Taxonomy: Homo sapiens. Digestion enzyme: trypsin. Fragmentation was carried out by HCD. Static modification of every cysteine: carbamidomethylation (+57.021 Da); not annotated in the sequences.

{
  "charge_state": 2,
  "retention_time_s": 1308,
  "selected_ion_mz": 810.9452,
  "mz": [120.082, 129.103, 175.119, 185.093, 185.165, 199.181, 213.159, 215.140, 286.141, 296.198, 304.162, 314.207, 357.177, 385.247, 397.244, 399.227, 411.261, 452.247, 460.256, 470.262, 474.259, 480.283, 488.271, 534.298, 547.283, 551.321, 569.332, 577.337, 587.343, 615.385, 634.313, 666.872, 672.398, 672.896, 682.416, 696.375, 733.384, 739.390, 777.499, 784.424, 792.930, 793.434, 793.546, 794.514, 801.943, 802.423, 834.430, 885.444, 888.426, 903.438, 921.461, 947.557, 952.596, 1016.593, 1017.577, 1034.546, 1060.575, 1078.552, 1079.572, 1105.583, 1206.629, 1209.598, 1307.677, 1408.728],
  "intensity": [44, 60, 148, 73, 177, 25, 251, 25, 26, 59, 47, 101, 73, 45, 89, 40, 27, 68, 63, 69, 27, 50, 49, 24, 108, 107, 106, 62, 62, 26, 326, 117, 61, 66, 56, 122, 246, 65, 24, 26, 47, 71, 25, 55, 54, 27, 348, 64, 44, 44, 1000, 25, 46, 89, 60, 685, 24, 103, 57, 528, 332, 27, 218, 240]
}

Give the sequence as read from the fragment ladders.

With a charge of 2+, the precursor at m/z 810.9452 amounts to 1619.876 Da as a neutral molecule.

y series | from C-terminus | start H2O + H+ (19.018):
y1 175.119: +156.101 = R
y2 304.162: +129.043 = perhaps E
y ion 547.283: +243.121 = a mass that would fit D + K, or R + S
y ion 634.313: +87.030 = S
y ion 733.384: +99.071 = V
y ion 834.430: +101.046 = T
y ion 921.461: +87.031 = S
y ion 1034.546: +113.085 = L/I
y ion 1105.583: +71.037 = A
y ion 1206.629: +101.046 = T
y ion 1307.677: +101.048 = T
y ion 1408.728: +101.051 = T
Between the last y ion and the whole peptide (MH+): 212.16 = a mass that would fit L/I + V

With a proton (1.007) as the starting point, the b ladder from the N-terminus reads:
b2 213.159: +212.152 = a mass that would fit L/I + V
b3 314.207: +101.048 = T
b ion 587.343: +273.136 = an unresolved gap

These steps get as far as {212.152}TTTALSTVS{243.121}{129.043}R, leaving the gaps open. Mass does not tell L from I, so L stands for either.

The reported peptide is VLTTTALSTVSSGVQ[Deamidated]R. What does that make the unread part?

Gap 212.152 -> VL (212.152)
Gap 243.121 -> SGV (243.122)
Gap 129.043 -> Q[Deamidated] (129.043)
Calculated mass 1619.873 Da; observed 1619.876 Da.

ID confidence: very high
Peak annotations:
* 175.119 = y1
* 304.162 = y2
* 547.283 = y5
* 634.313 = y6
* 733.384 = y7
* 834.430 = y8
* 921.461 = y9
* 1034.546 = y10
* 1105.583 = y11
* 1206.629 = y12
* 1307.677 = y13
* 1408.728 = y14
* 213.159 = b2
* 314.207 = b3
* 587.343 = b6
* 296.198 = b3-H2O
* 397.244 = b4-H2O
* 569.332 = b6-H2O
* 682.416 = b7-H2O
* 185.165 = a2
* 801.943 = p-H2O^2
* 802.423 = p-NH3^2
* 215.140 = internal LT
* 286.141 = internal GVQ[Deamidated]